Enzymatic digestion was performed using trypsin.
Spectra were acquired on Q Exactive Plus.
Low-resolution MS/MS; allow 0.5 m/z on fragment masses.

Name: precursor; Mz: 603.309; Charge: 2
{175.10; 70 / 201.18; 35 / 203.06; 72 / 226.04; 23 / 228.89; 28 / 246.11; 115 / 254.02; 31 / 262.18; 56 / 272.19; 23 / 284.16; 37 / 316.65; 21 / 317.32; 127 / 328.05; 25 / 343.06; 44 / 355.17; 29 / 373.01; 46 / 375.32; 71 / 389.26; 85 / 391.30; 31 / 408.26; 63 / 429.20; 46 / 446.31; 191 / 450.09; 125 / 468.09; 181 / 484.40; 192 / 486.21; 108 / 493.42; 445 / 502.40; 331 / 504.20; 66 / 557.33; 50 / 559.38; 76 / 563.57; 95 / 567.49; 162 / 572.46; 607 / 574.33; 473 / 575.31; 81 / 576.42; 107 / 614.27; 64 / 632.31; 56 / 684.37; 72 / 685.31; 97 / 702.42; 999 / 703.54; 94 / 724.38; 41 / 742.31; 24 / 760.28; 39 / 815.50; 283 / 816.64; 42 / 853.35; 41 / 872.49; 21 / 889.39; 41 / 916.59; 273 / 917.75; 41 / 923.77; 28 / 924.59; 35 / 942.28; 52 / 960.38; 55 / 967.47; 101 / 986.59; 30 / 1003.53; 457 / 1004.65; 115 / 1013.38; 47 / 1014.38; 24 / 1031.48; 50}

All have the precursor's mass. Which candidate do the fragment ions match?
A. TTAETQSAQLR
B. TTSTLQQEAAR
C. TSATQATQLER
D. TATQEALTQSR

B, TTSTLQQEAAR. Count the b and y ions that match: 9 for A, 19 for B, 2 for C and 4 for D.

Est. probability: 99%
Ions assigned:
ion	m/z
y2 +AR	246.11
y3 +A	317.32
y4 +E	446.31
y5 +Q	574.33
y6 +Q	702.42
y7 +L	815.50
y7²⁺	408.26
y8 +T	916.59
y9 +S	1003.53
y9²⁺	502.40
b2 +TT	203.06
b4 +ST	391.30
b5 +L	504.20
b6 +Q	632.31
b8 +QE	889.39
b9 +A	960.38
b10 +A	1031.48
y4-NH3	429.20
y5-NH3	557.33
y6-H2O	684.37
y6-NH3	685.31
y9-NH3	986.59
y9-H2O²⁺	493.42
b3-H2O	272.19
b8-NH3	872.49
a3	262.18
y5 M+1	575.31
y6 M+1	703.54
y7 M+1	816.64
y8 M+1	917.75
y9 M+1	1004.65